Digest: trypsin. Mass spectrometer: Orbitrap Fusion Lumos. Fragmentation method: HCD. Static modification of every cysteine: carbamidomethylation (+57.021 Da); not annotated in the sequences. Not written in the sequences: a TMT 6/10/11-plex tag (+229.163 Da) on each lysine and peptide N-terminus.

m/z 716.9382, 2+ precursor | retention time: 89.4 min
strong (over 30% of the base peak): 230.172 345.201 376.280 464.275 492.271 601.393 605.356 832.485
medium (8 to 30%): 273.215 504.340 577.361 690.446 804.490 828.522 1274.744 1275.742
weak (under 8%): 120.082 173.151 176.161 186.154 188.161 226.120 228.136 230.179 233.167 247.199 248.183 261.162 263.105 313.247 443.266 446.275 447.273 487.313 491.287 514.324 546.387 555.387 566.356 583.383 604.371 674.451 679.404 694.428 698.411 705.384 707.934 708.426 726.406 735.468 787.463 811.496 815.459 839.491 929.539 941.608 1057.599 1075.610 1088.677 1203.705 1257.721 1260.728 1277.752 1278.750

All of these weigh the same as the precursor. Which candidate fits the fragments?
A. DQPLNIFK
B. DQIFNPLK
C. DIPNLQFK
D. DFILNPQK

Result: D, DFILNPQK.

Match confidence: confident
Identified fragments: 376.280 -> y1, 504.340 -> y2, 601.393 -> y3, 828.522 -> y5, 941.608 -> y6, 1088.677 -> y7, 345.201 -> b1, 492.271 -> b2, 605.356 -> b3, 832.485 -> b5, 929.539 -> b6, 1057.599 -> b7, 487.313 -> y2-17, 583.383 -> y3-18, 698.411 -> y4-17, 811.496 -> y5-17, 815.459 -> b5-17, 464.275 -> a2, 577.361 -> a3, 804.490 -> a5, 707.934 -> prec-18^2, 708.426 -> prec-17^2, 226.120 -> int PQ, 228.136 -> int LN, 233.167 -> int FI-28, 261.162 -> int FI, 120.082 -> immonium F, 230.172 -> intact tag